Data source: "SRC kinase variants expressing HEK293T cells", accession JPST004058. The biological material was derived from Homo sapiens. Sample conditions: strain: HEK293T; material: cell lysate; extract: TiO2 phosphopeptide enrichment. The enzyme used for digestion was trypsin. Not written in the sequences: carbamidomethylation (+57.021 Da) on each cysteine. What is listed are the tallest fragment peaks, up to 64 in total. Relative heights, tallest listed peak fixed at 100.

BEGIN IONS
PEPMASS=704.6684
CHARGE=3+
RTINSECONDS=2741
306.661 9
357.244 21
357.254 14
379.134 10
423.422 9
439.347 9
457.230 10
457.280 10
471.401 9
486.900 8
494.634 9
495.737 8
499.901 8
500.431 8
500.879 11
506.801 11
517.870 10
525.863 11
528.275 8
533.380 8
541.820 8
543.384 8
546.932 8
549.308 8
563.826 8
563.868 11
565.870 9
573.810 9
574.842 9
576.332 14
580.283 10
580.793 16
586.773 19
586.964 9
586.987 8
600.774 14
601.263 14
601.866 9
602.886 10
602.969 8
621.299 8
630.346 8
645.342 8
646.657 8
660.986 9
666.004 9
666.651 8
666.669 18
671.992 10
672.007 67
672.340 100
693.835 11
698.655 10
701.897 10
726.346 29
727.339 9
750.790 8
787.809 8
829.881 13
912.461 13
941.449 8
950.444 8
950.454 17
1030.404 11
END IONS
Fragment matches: y3 357.254, b11-H3PO4++ 580.283, b10++ 600.774, prec-H3PO4+++ 672.007, prec-H3PO4+++ isotope 672.340, y12++ 693.835, prec-H2O+++ 698.655, b6 726.346, b12++ 750.790, y8 912.461, y16-H2O++ 941.449, y16++ 950.454
Call: DPEDRIPS(ph)PLGY(ph)AAIPIK
ID confidence: high
Alternative assignments: none found
Mods: phosphorylation on S8 and phosphorylation on Y12
Formula: C89H144N22O33P2
Calculated monoisotopic mass: 2110.9741 Da
Error: +4.4 ppm
Intensity explained: 37%
Cleavages seen: 5 of 17
Protein's organism: Homo sapiens
Observed mass: 2110.983 Da
Residues the ladder does not order: D1-P2, E3-I6, P7-L10, G11-Y12, A13-I15, P16-K18